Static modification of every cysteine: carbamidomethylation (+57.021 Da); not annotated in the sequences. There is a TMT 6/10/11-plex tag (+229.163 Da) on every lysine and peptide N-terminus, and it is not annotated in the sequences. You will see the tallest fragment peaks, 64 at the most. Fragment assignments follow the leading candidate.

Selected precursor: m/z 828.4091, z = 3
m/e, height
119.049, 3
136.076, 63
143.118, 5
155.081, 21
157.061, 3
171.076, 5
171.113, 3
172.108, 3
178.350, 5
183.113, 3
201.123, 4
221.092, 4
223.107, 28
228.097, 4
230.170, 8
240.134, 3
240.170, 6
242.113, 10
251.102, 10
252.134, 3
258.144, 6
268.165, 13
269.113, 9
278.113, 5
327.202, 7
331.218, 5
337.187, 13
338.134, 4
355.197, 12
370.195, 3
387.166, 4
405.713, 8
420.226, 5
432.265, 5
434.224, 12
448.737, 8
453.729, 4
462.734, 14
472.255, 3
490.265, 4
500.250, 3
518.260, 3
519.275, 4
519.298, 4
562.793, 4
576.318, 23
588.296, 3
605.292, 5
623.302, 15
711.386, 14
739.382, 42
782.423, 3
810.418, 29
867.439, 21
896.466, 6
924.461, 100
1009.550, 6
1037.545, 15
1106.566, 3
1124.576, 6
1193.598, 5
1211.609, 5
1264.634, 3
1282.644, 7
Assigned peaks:
mz,ion
136.076,Y immonium
143.118,int GL-CO
155.081,int PG
171.113,int GL
183.113,int LS-H2O
201.123,int LS
221.092,int GY
230.170,cleaved tag
240.134,int GLS-H2O
242.113,int SPG
251.102,y2-H2O
258.144,int GLS
268.165,int PGL
269.113,y2
278.113,int YGG
331.218,b1
338.134,y3-H2O
355.197,int SPGL
432.265,b2
518.260,int PGLSY
519.298,b3
576.318,b4
605.292,y6-H2O
623.302,y6
711.386,a5
739.382,b5
782.423,a6
810.418,b6
867.439,b7
896.466,a8
924.461,b8
1009.550,a9
1037.545,b9
1106.566,b10-H2O
1124.576,b10
1193.598,b11-H2O
1211.609,b11
1264.634,b12-H2O
1282.644,b12
What it could be:
- TTSGYAGGLSSAYGGLTSPGLSYS (prob. 80%)
- TTSGYAGGLSSAYGLGTSPGLSYS (prob. 15%)
Neutral mass: 2482.205 Da

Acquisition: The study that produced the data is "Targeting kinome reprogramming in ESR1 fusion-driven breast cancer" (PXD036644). Organisms in this study: Homo sapiens and Mus musculus. The sample: material: patient-derived xenograft tumor; clinical group: ER-positive breast cancer; fraction: 05. The protein sample was treated with trypsin for digestion. Instrument: LTQ Orbitrap; fragmentation: HCD.